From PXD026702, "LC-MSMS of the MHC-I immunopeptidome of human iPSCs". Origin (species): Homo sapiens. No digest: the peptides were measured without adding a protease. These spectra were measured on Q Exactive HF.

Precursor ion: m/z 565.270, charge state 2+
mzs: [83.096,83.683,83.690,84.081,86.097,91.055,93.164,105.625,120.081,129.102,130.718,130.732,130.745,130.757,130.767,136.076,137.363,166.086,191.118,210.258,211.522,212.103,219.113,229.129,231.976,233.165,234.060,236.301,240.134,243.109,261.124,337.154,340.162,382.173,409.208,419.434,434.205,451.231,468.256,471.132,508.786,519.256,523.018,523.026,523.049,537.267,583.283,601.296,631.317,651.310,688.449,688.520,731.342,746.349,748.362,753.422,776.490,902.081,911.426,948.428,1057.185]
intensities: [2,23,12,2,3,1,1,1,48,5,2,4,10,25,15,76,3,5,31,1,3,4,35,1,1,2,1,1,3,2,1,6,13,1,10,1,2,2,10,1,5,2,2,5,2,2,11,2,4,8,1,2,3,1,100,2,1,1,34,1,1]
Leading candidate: FAYPNQKDF (firm, 99%)
Modifications: none; Chemical formula: C54H72N12O15; Monoisotopic mass: 1128.5240 Da; Explained intensity: 71%; Bonds covered: 6 of 8; From protein: Developmental pluripotency-associated protein 4 (DPPA4, Q7L190); Organism: Homo sapiens; Order not shown by the fragments: F1-A2, K7-D8
Matched peaks: 748.362 -> y6, 136.076 -> imm. Y, 120.081 -> imm. F, 219.113 -> b2, 911.426 -> y7, 191.118 -> a2, 340.162 -> int. PNQ, 583.283 -> int. PNQKD, 409.208 -> y3, 468.256 -> int. PNQK, 651.310 -> y5, 166.086 -> y1, 212.103 -> int. PN, 731.342 -> y6-17, 537.267 -> y4, 84.081 -> imm. K-17, 519.256 -> y4-18, 243.109 -> int. NQ, 261.124 -> int. YP, 382.173 -> b3